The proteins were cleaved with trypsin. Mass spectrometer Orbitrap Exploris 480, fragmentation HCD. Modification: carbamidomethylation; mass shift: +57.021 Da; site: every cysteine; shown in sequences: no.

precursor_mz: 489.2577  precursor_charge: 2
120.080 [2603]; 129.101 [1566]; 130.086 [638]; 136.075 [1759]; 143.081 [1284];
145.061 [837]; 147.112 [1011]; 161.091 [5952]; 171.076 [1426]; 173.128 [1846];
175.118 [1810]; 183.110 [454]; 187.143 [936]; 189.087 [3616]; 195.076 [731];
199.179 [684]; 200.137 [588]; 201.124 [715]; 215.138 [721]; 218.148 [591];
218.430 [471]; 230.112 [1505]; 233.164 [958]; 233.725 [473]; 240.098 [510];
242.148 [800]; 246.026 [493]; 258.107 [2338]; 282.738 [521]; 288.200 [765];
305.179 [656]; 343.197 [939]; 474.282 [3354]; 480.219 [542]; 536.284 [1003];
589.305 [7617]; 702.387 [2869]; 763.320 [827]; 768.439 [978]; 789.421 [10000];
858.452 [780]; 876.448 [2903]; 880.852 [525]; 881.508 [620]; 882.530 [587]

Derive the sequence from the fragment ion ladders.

The 2+ precursor ion, m/z 489.2577, has neutral mass 976.501 Da.

Stepping through the y ions from the C-terminus, beginning from water plus a proton (19.018):
y1 175.118: +156.100 = R
y2 288.200: +113.082 = L/I
y3 474.282: +186.082 = W
y4 589.305: +115.023 = D
y5 702.387: +113.082 = L/I
y6 789.421: +87.034 = S
y7 876.448: +87.027 = S
Mass difference, last y ion to MH+: 101.06 = T

The matching peptide is TSSIDWIR; 976.498 Da is its calculated mass. The ladders do not distinguish L from I.

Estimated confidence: 0.99
Interpreted peaks: 161.091 a2, 171.076 b2-H2O, 173.128 int(SI-CO), 175.118 y1, 183.110 int(SI-H2O), 189.087 b2, 201.124 int(SI), 258.107 b3-H2O, 288.200 y2, 474.282 y3, 589.305 y4, 702.387 y5, 789.421 y6, 858.452 y7-H2O, 876.448 y7